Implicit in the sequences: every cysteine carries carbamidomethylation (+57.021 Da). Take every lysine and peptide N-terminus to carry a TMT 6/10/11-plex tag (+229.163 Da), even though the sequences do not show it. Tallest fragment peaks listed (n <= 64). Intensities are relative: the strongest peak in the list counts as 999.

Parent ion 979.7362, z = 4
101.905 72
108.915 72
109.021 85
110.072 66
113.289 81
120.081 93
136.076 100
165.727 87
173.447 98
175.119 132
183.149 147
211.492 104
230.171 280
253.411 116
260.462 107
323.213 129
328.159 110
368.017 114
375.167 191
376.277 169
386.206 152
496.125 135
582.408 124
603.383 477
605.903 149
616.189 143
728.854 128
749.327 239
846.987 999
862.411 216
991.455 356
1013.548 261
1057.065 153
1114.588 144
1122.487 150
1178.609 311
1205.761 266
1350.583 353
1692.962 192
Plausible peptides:
- NMNCIEMGGNPLENSGFEPGAFDGLKLNYLR [90%]
Modified residues: only the fixed ones | Calculated monoisotopic mass: 3914.9159 Da | Explained intensity: 63% | Source protein: Calcium-transporting ATPase (ATP2B3, A0ABI7VRQ7) | Protein's organism: Felis catus | Residues the ladder does not order: N1-C4, G8-N10, P11-L12, E13-N14, G16-E18, P19-D23, G24-L30
What each peak is: immonium F (120.081), immonium Y (136.076), y1 (175.119), cleaved tag (230.171), y8++ (603.383), b4 (749.327), y13++ (846.987), b5 (862.411), b6 (991.455), y16++ (1013.548), y17++ (1057.065), b7 (1122.487), y19++ (1178.609), y8 (1205.761), b10 (1350.583), y13 (1692.962)

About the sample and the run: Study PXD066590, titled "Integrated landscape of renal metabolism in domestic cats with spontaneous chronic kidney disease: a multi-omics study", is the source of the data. Material from Felis catus was analysed. The digestion used trypsin. Instrument for these spectra: Orbitrap Fusion Lumos.